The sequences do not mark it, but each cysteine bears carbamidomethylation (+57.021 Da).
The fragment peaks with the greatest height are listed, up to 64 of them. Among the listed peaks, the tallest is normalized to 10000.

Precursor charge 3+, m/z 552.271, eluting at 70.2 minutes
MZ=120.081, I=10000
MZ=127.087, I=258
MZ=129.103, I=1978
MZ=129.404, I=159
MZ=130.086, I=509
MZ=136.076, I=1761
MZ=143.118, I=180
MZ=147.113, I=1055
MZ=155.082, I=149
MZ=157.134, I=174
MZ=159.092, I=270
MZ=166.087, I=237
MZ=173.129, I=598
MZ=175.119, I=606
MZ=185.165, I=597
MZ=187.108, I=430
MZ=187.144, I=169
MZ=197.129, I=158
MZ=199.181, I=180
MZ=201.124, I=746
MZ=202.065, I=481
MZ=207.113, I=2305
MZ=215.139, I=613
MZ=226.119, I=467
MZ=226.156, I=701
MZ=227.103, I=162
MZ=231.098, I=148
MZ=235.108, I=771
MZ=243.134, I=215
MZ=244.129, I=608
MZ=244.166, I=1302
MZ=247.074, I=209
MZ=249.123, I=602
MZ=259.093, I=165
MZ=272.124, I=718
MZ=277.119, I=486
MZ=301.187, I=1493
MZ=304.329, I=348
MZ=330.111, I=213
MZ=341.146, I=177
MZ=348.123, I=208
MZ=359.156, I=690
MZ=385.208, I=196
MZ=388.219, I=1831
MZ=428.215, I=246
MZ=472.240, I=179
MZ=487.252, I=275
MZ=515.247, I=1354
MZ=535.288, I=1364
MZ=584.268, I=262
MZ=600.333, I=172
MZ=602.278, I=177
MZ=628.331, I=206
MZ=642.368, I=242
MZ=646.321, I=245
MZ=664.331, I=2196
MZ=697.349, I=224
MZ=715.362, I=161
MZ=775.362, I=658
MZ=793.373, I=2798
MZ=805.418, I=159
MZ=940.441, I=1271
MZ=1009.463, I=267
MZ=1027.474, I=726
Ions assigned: y1 +K = 147.113 | y2 +P = 244.166 | y3 +G = 301.187 | y4 +S = 388.219 | y5 +F = 535.288 | y6 +E = 664.331 | y7 +E = 793.373 | y8 +F = 940.441 | y9 +S = 1027.474 | b2 +DK = 244.129 | b3 +D = 359.156 | b5 +GV = 515.247 | b6 +I = 628.331 | b7 +S = 715.362 | y1-H2O = 129.103 | y1-NH3 = 130.086 | y2-H2O = 226.156 | y6-H2O = 646.321 | y7-H2O = 775.362 | y9-H2O = 1009.463 | b2-H2O = 226.119 | b2-NH3 = 227.103 | b3-H2O = 341.146 | b5-H2O++ = 249.123 | b7-H2O = 697.349 | a5 = 487.252 | a6 = 600.333 | internal GP-CO = 127.087 | internal GP = 155.082 | internal IS-CO = 173.129 | internal IS = 201.124 | internal SF-CO = 207.113 | internal EE-CO = 231.098 | internal SF = 235.108 | internal EE = 259.093 | internal DGV = 272.124 | internal FE = 277.119 | internal DGVI = 385.208 | F immonium = 120.081
Candidate sequences:
  DKDGVISFEEFSGPK, 99%
PTMs: none | Theoretical neutral mass: 1653.7886 Da | Backbone bonds with an ion: 12 of 14 | Precursor neutral mass: 1653.791 Da | Residues the ladder does not order: D1-K2, G4-V5

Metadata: The proteins had been digested by trypsin. Mass spectrometer used: Q Exactive.